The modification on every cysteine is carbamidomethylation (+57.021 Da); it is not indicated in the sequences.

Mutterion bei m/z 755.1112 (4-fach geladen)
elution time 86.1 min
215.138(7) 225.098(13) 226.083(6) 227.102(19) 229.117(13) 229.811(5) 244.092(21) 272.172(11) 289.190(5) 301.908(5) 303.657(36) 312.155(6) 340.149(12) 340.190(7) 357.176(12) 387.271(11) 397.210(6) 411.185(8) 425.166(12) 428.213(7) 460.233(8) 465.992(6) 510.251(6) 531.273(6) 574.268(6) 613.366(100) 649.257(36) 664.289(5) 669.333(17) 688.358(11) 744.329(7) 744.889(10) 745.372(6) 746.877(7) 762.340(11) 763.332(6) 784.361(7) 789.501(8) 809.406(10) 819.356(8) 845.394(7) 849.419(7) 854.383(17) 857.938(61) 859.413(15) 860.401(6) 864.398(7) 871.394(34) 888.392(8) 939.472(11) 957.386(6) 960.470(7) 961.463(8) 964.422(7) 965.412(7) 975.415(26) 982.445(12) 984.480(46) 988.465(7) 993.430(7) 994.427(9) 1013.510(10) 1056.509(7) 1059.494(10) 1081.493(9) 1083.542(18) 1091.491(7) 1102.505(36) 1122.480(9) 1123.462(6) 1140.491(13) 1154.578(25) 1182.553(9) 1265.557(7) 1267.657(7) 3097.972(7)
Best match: HSPPDDLGSSFYPELGPYSSRDPEVLR, probability 0.99
Modifications: none
Chemical formula: C134H197N35O45
Calculated mass: 3016.4203 Da
Precursor error: -1.5 ppm
Matched intensity: 39%
Order not shown by the fragments: H1-S2, P3-D6, G16-D22, P23-E24, V25-R27
Annotation:
mz,ion
387.271,y3
613.366,y5
688.358,y12(2+)
744.889,y13(2+)
809.406,y14(2+)
857.938,y15(2+)
939.472,y16(2+)
1056.509,y18(2+)
225.098,b2
649.257,b6
762.340,b7
819.356,b8
993.430,b10
1140.491,b11
849.419,y15-17(2+)
744.329,b7-18
888.392,b9-18
975.415,b10-18
1122.480,b11-18
397.210,internal-PELG
425.166,internal-PPDD

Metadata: The study covers Caenorhabditis elegans and Homo sapiens. The protease used was trypsin. Mass spectrometer: Q Exactive HF. Fragmentation method: HCD.